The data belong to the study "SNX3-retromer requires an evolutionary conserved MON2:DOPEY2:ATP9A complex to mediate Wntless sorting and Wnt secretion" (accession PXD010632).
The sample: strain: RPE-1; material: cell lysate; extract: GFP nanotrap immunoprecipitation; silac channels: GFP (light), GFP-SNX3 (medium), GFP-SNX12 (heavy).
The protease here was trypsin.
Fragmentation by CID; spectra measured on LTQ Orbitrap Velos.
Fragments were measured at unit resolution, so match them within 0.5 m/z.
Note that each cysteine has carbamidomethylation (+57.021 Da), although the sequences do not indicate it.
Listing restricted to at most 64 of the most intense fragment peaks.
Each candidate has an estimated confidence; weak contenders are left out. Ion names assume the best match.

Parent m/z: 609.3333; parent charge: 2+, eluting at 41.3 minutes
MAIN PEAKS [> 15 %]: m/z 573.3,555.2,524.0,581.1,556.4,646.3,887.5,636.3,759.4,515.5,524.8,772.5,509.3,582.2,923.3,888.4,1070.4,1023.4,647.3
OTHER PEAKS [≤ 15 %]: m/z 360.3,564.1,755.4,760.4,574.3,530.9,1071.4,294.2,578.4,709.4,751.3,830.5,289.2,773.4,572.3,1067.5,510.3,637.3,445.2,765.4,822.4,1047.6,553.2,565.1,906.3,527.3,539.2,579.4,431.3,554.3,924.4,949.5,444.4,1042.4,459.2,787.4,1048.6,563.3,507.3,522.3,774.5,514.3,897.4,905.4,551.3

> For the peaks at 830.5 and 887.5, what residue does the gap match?
The peaks are 57.0 apart, matching glycine (G) with residue mass 57.0.

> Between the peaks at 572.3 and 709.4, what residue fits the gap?
Observed 137.1, residue mass 137.1, matched to histidine (H).

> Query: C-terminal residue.
Lysine, symbol K.

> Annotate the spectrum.
mz,ion
509.3,y5
646.3,y6 +H
759.4,y7 +I
830.5,y8 +A
887.5,y9 +G
444.4,y9++
1047.6,y10 +C
524.0,y10++
581.1,y11++ +L
459.2,b5
572.3,b6 +I
709.4,b7 +H
1067.5,b11
647.3,y6 13C
760.4,y7 13C
888.4,y9 13C

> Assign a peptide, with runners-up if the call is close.
GLCGAIHSSIAK[Label:2H(4)] - 99%

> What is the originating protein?
ATP synthase F(1) complex subunit gamma, mitochondrial (ATP5F1C, P36542), residues 101 to 112.

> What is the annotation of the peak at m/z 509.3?
m/z 509.3 corresponds to y5, i.e. the last 5 residues (SSIAK), charge 1+.

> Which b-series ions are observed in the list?
b5, b6, b7 and b11.

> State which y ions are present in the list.
y5, y6, y7, y8, y9, y10 and y11.